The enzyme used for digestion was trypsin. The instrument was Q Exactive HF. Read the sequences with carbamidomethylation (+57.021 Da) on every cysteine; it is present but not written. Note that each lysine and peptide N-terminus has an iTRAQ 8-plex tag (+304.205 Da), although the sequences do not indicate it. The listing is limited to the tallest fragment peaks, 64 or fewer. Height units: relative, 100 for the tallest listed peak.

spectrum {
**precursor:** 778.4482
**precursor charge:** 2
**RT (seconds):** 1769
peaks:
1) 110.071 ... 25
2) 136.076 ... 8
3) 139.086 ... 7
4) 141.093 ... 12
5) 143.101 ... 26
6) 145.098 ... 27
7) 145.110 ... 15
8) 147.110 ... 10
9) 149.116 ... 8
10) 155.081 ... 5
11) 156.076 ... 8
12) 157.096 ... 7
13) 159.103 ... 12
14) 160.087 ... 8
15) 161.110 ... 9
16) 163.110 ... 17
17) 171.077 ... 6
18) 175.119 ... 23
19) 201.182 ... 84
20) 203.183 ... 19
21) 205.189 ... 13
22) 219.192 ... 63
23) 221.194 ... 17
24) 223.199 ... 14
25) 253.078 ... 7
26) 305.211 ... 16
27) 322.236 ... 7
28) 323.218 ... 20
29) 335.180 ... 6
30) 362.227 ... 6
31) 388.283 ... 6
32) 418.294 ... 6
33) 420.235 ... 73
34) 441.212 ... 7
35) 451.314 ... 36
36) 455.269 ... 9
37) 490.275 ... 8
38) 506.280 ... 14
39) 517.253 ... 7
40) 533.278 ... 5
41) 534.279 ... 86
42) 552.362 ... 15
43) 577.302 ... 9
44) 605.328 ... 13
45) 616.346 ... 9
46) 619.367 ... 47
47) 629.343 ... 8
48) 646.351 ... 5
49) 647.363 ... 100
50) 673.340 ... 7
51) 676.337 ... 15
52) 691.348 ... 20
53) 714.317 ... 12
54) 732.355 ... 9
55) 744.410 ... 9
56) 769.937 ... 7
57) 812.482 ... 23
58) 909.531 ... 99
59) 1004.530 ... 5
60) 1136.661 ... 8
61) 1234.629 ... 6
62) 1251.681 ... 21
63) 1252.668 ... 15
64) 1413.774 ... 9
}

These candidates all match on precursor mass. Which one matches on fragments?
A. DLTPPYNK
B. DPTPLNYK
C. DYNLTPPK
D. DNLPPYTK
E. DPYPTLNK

DNLPPYTK, listed as D. b and y ion matches: 3 for A, 3 for B, 3 for C, 11 for D and 3 for E.

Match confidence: almost certain
Peak annotations: b3 = 647.363, y5 = 909.531, b2 = 534.279, b1 = 420.235, a3 = 619.367, y1 = 451.314, y4 = 812.482, tag ion = 305.211, y2 = 552.362, a2 = 506.280, y5++ = 455.269, b4 = 744.410, imm(Y) = 136.076, y7 = 1136.661, b2-NH3 = 517.253, prec-NH3++ = 769.937, b6 = 1004.530